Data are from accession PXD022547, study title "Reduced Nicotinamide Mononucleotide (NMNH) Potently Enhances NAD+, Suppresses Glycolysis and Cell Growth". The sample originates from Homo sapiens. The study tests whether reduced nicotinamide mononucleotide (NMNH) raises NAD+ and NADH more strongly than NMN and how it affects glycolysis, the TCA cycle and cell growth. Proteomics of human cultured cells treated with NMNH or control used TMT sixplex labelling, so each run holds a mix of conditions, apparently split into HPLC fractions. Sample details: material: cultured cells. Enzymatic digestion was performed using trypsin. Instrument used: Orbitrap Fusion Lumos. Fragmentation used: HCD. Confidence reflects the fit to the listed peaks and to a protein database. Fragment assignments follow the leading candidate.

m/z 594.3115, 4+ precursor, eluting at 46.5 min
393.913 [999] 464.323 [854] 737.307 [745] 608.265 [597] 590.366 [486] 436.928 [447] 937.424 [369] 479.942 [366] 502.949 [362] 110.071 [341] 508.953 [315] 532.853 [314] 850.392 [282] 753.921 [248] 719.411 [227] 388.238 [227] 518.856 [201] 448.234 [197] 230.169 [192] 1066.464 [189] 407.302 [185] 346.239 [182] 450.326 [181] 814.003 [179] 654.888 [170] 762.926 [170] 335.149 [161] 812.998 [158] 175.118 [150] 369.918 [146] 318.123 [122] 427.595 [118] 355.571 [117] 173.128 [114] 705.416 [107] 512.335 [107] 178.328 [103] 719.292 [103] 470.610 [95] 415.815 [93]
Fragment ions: [(175.118, "y1 +R"), (335.149, "y2 +C[Carbamidomethyl]"), (448.234, "y3 +L"), (608.265, "y4 +C[Carbamidomethyl]"), (737.307, "y5 +E"), (850.392, "y6 +L"), (937.424, "y7 +S"), (1066.464, "y8 +E"), (407.302, "b3^2 +[TMT6plex]-LLK[TMT6plex]"), (464.323, "b4^2 +N"), (532.853, "b5^2 +H"), (355.571, "b5^3"), (590.366, "b6^2 +D"), (393.913, "b6^3"), (654.888, "b7^2 +E"), (436.928, "b7^3"), (719.411, "b8^2 +E"), (479.942, "b8^3"), (762.926, "b9^2 +S"), (508.953, "b9^3"), (318.123, "y2-NH3"), (719.292, "y5-H2O"), (753.921, "b9-H2O^2"), (110.071, "imm. H"), (230.169, "cleaved tag")]
First choice: [TMT6plex]-LLK[TMT6plex]NHDEESLEC[Carbamidomethyl]LC[Carbamidomethyl]R
Certainty: 99%
Other contenders: none in contention
Formula: C94[13C]8H170N26[15N]2O32S2
Error: -0.7 ppm
Share of listed intensity explained: 78%
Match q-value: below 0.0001
Stretches of unproven order: L1-K3